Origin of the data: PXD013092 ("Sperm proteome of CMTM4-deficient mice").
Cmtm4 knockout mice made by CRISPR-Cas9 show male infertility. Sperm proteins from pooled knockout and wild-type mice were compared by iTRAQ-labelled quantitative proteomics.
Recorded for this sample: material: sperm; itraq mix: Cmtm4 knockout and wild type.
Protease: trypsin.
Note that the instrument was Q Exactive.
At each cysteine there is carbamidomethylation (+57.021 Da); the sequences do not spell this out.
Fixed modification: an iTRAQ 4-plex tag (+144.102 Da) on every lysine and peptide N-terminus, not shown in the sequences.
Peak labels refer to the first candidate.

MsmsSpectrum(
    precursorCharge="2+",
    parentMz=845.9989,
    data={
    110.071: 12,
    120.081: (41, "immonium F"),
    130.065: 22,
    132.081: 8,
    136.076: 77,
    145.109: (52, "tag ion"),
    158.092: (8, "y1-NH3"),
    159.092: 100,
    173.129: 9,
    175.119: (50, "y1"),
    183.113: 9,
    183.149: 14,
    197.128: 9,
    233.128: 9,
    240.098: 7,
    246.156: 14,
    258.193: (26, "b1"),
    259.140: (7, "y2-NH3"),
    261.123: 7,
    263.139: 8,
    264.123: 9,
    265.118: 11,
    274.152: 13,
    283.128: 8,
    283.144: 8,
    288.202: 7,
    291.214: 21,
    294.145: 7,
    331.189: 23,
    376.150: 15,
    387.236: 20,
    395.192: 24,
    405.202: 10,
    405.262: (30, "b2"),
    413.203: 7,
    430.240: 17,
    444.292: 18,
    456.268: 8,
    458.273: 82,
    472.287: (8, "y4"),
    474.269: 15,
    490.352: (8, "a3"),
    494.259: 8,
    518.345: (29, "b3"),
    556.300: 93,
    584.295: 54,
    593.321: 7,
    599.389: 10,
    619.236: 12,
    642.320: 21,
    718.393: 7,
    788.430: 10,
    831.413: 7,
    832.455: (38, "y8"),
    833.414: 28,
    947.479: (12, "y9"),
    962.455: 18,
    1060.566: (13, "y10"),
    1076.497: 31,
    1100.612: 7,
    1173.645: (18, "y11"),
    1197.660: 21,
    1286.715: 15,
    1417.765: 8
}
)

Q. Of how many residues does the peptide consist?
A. 14 residues.

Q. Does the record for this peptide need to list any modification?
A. No.

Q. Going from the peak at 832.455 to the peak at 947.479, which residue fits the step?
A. Difference 115.024, in line with aspartate (D) (residue mass 115.027).

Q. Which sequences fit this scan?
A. LFILLDTGTTPVTR 99%

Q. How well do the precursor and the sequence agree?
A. The calculated value is m/z 845.9966, and the resulting error is +2.7 ppm.

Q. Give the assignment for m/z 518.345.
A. The peak at m/z 518.345 is b3: the first 3 residues (LFI), charge 1+.

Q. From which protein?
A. B-TFIID TATA-box binding protein associated factor 1 (Btaf1, E9QAE3), residues 9 to 22.